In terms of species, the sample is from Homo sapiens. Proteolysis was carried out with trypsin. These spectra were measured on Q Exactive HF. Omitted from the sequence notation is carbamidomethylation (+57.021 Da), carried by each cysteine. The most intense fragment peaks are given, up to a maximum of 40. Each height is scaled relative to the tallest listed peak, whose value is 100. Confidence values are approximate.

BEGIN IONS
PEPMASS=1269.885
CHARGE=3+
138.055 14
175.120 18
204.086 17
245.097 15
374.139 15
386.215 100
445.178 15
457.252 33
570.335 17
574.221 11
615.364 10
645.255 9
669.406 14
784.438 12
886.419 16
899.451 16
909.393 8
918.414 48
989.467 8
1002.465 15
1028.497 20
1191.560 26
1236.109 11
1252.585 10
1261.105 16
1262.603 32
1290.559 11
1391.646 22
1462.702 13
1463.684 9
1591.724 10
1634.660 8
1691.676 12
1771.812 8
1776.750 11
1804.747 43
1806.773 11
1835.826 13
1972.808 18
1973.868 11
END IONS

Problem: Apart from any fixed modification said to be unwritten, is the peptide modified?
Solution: Modified: yes (oxidation on M22).

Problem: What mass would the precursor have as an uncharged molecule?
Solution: It comes to 3806.633 Da, via (m/z − 1.00728) × 3.

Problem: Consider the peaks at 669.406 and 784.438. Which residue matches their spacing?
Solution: The step is 115.032; aspartate (D) has residue mass 115.027 and matches it.

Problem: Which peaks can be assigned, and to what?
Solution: y1 at 175.12; y4 at 386.22; y5 at 457.25; y6 at 570.34; y7 at 669.41; y8 at 784.44; y9 at 899.45; y10 at 1028.50; y11 at 1191.56; y12 at 1262.60; y13 at 1391.65; y14 at 1462.70; y15 at 1591.72; y17 at 1835.83; y17^2+ at 918.41; y19^2+ at 1002.47; b9 at 989.47; b12 at 1290.56; b16 at 1634.66; b17 at 1691.68; b18 at 1804.75; b20 at 1972.81; y17-CH4SO at 1771.81; y17-H2O^2+ at 909.39; a18 at 1776.75; int(PM[+15.9949]) at 245.10; int(PM[+15.9949]E) at 374.14; int(APM[+15.9949]E) at 445.18; int(PM[+15.9949]EAE) at 574.22; int(PM[+15.9949]EAEA) at 645.26

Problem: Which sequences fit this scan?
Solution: LASYLSGCHGEDGGDDGLPAPM[+15.9949]EAEAYEDDVLAPGGR 99%

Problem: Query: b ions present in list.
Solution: b9, b12, b16, b17, b18 and b20.

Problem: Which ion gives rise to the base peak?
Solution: The signal at m/z 386.215 is annotated y4: the last 4 residues (PGGR), charge 1+.

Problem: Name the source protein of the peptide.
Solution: Protein FAM83H (FAM83H, Q6ZRV2), residues 583 to 619.

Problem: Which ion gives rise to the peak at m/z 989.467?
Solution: At m/z 989.467 the ion is b9, which denotes the first 9 residues (LASYLSGCH), charge 1+.